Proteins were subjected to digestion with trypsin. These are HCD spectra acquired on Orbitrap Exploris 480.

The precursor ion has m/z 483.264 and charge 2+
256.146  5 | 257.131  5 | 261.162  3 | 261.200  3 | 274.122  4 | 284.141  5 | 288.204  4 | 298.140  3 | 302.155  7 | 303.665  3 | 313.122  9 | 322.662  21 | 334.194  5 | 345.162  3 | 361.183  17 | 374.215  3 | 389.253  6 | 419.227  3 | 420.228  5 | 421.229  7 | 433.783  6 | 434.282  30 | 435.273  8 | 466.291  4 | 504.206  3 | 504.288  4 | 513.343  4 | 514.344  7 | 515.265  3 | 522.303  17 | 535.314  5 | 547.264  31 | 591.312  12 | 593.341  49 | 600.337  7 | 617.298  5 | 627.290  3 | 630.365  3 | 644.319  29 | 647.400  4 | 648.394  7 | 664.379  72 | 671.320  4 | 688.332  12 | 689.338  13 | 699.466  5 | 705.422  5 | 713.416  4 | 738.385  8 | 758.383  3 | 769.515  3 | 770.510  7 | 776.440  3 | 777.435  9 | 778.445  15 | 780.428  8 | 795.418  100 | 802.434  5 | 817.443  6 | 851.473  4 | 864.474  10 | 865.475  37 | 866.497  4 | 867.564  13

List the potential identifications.
#1 AVMAASFLR - 0.99

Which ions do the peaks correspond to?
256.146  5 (unknown) | 257.131  5 (unknown) | 261.162  3 (unknown) | 261.200  3 (unknown) | 274.122  4 (internal MAA) | 284.141  5 (b3-H2O) | 288.204  4 (y2) | 298.140  3 (unknown) | 302.155  7 (b3) | 303.665  3 (unknown) | 313.122  9 (unknown) | 322.662  21 (unknown) | 334.194  5 (unknown) | 345.162  3 (unknown) | 361.183  17 (unknown) | 374.215  3 (unknown) | 389.253  6 (unknown) | 419.227  3 (internal ASFL) | 420.228  5 (unknown) | 421.229  7 (unknown) | 433.783  6 (unknown) | 434.282  30 (unknown) | 435.273  8 (y3) | 466.291  4 (unknown) | 504.206  3 (unknown) | 504.288  4 (y4-H2O) | 513.343  4 (unknown) | 514.344  7 (unknown) | 515.265  3 (unknown) | 522.303  17 (y4) | 535.314  5 (unknown) | 547.264  31 (unknown) | 591.312  12 (unknown) | 593.341  49 (y5) | 600.337  7 (unknown) | 617.298  5 (unknown) | 627.290  3 (unknown) | 630.365  3 (unknown) | 644.319  29 (unknown) | 647.400  4 (unknown) | 648.394  7 (unknown) | 664.379  72 (y6) | 671.320  4 (unknown) | 688.332  12 (unknown) | 689.338  13 (unknown) | 699.466  5 (unknown) | 705.422  5 (unknown) | 713.416  4 (unknown) | 738.385  8 (unknown) | 758.383  3 (unknown) | 769.515  3 (unknown) | 770.510  7 (unknown) | 776.440  3 (unknown) | 777.435  9 (unknown) | 778.445  15 (unknown) | 780.428  8 (unknown) | 795.418  100 (y7) | 802.434  5 (unknown) | 817.443  6 (unknown) | 851.473  4 (unknown) | 864.474  10 (unknown) | 865.475  37 (unknown) | 866.497  4 (unknown) | 867.564  13 (unknown)

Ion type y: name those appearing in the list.
y2, y3, y4, y5, y6 and y7.

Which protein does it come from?
Aminopeptidase N (MXAN_5137, Q1D232), residues 161 to 169.